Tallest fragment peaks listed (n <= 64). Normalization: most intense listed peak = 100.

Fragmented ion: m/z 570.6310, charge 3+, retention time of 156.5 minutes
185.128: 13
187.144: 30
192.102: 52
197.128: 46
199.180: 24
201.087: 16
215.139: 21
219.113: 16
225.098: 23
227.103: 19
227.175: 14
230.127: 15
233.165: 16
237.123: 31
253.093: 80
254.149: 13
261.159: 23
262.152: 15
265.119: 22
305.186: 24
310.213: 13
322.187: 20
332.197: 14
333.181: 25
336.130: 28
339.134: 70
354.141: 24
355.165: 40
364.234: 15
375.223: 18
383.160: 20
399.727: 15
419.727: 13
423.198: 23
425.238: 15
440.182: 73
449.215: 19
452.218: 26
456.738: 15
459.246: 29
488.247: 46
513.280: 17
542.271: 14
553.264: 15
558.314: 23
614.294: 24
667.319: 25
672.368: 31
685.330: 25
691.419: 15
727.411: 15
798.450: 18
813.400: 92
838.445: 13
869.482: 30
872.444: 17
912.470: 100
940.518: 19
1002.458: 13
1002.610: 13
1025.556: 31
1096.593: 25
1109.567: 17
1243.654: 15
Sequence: LHILDVM[Oxidation]AEAIPESR
Reliability: highly likely, 90%
Alternatives: none in contention
PTMs: oxidation on M7 | Error: -6.2 ppm | Backbone bonds with an ion: 7 of 14 | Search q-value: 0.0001 | Organism: Chlorobaculum tepidum | Order taken from the database: L1-I3, L4-V6, A8-E9, P12-E13, S14-R15
Identified fragments:
262.152 y2
364.234 b3
419.727 b7²⁺
488.247 y4
672.368 y6
691.419 b6
838.445 b7
872.444 y8
1002.458 y9-NH3
1109.567 b10

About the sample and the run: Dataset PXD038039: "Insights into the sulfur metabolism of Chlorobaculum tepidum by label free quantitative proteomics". Species: Chlorobaculum tepidum TLS. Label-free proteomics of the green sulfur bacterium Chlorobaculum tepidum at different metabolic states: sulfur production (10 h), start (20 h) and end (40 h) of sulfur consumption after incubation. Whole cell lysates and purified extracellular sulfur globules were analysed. Sample details: material: whole cell lysate; time: 20 hours post incubation. Digested with trypsin. Fragmentation was carried out by HCD.